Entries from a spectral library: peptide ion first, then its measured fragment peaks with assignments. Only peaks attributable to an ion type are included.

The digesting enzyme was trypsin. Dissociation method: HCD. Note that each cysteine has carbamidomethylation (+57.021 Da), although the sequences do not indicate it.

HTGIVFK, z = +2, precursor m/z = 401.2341
1. (147.113 87.8%) = y1
2. (171.113 9.4%) = int. GI
3. (211.119 12.1%) = a2
4. (239.113 68.0%) = b2
5. (254.150 6.6%) = int. TGI-H2O
6. (270.180 14.6%) = int. GIV
7. (272.160 39.5%) = int. TGI
8. (276.171 17.5%) = y2-H2O
9. (278.124 10.4%) = b3-H2O
10. (294.181 100.0%) = y2
11. (296.135 24.7%) = b3
12. (371.228 15.1%) = int. TGIV
13. (381.223 42.4%) = a4
14. (391.207 31.2%) = b4-H2O
15. (392.229 39.5%) = p-H2O(2+)
16. (392.730 39.7%) = p-H2O(2+)+i
17. (393.249 23.0%) = y3
18. (409.219 95.5%) = b4
19. (480.293 27.0%) = a5
20. (490.276 61.2%) = b5-H2O
21. (508.287 69.2%) = b5
22. (563.353 21.5%) = y5
23. (627.361 7.4%) = a6
24. (637.344 27.7%) = b6-H2O
25. (655.355 10.2%) = b6
26. (664.404 35.5%) = y6
Conf.: 99%

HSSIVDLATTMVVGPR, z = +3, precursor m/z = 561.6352
1. (155.081 3.6%) = int. GP
2. (157.097 5.0%) = int. VG
3. (175.119 7.7%) = y1
4. (185.092 7.7%) = int. TT-H2O
5. (201.123 5.6%) = int. SI
6. (203.102 3.5%) = int. TT
7. (205.100 4.9%) = int. TM-CO
8. (225.098 19.0%) = b2
9. (233.095 4.4%) = int. TM
10. (255.145 9.4%) = y2-NH3
11. (262.644 3.1%) = b5(2+)
12. (272.172 8.1%) = y2
13. (294.119 3.3%) = b3-H2O
14. (312.129 5.6%) = b3
15. (312.166 17.4%) = y3-NH3
16. (320.159 4.2%) = b6(2+)
17. (329.193 44.1%) = y3
18. (376.700 9.4%) = b7(2+)
19. (397.220 3.4%) = a4
20. (407.205 7.9%) = b4-H2O
21. (411.235 7.0%) = y4-NH3
22. (412.219 8.8%) = b8(2+)
23. (425.214 21.7%) = b4
24. (428.261 60.9%) = y4
25. (453.738 8.2%) = b9-H2O(2+)
26. (504.261 14.9%) = b10-H2O(2+)
27. (524.283 14.1%) = b5
28. (527.330 63.4%) = y5
29. (621.298 14.4%) = b6-H2O
30. (639.309 100.0%) = b6
31. (658.370 53.5%) = y6
32. (724.399 6.2%) = a7
33. (734.380 8.1%) = b7-H2O
34. (752.393 32.9%) = b7
35. (759.418 43.8%) = y7
36. (805.421 5.0%) = b8-H2O
37. (823.430 19.0%) = b8
38. (824.439 19.0%) = b8+i
39. (842.456 3.3%) = y8-H2O
40. (860.465 51.6%) = y8
41. (906.467 10.8%) = b9-H2O
42. (913.489 11.6%) = y9-H2O
43. (924.473 3.2%) = b9
44. (931.502 14.2%) = y9
45. (1007.517 7.6%) = b10-H2O
46. (1025.522 4.7%) = b10
47. (1138.562 3.2%) = b11-H2O
48. (1141.594 3.6%) = y11-H2O
Conf.: 99%

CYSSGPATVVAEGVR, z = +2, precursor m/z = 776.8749
1. (175.119 4.9%) = y1
2. (286.139 7.4%) = int. EGV
3. (296.106 100.0%) = a2
4. (324.100 29.7%) = b2
5. (331.209 17.2%) = y3
6. (393.121 8.3%) = b3-H2O
7. (411.133 26.8%) = b3
8. (460.256 5.7%) = y4
9. (531.289 10.0%) = y5
10. (630.361 21.5%) = y6
11. (729.428 20.8%) = y7
12. (830.474 23.0%) = y8
13. (998.559 68.5%) = y10
14. (1055.585 47.4%) = y11
15. (1142.615 41.9%) = y12
16. (1229.646 89.6%) = y13
Conf.: 99%